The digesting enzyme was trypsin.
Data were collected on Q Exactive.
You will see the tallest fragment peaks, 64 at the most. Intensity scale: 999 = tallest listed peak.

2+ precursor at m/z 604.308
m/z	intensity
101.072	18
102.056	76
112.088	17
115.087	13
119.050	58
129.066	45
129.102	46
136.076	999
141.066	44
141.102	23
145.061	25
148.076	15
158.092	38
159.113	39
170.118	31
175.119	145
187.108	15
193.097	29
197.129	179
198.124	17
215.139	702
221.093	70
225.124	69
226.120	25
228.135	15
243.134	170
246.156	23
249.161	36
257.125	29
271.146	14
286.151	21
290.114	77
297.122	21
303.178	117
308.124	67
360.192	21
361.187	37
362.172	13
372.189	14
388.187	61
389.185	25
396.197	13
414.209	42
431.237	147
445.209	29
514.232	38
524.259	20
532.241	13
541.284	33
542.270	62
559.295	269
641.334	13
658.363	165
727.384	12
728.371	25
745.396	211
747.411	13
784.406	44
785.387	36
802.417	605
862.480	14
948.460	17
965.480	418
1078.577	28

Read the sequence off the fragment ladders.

The precursor at m/z 604.308 with charge 2+ has a neutral mass of 1206.601 Da.

y ladder, read from the C-terminal end, beginning with water plus a proton (19.018):
y1 175.119: +156.101 = R
y2 246.156: +71.037 = A
y3 303.178: +57.022 = G
y4 431.237: +128.059 = Q
y5 559.295: +128.058 = Q
y6 658.363: +99.068 = V
y7 745.396: +87.033 = S
y8 802.417: +57.021 = G
y9 965.480: +163.063 = Y
Going from the last y ion to the whole peptide (MH+): 242.13 = tentatively E + L/I, or K + N, order unknown

Result: [242.13 Da]YGSVQQGAR, incomplete where a mass is shown.

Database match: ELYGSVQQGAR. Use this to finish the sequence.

Gap 242.13 -> EL (242.127)
The whole peptide comes to 1206.599 Da, against 1206.601 measured.

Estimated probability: 99%
Identified fragments: imm(Q) 101.072; a1 102.056; imm(R-17) 112.088; internal GA 129.066; imm(Y) 136.076; internal GS 145.061; y1-17 158.092; internal SV-28 159.113; y1 175.119; internal SV 187.108; internal YG-28 193.097; a2 215.139; internal YG 221.093; b2-18 225.124; internal VQ 228.135; b2 243.134; y2 246.156; internal QQ 257.125; y3-17 286.151; internal YGS-18 290.114; y3 303.178; internal YGS 308.124; internal GSVQ 372.189; b3-18 388.187; y4-17 414.209; y4 431.237; b4-18 445.209; b5-18 532.241; y5-17 542.270; y5 559.295; y6-17 641.334; y6 658.363; y7-18 727.384; y7-17 728.371; y7 745.396; y8-18 784.406; y8-17 785.387; y8 802.417; y9-17 948.460; y9 965.480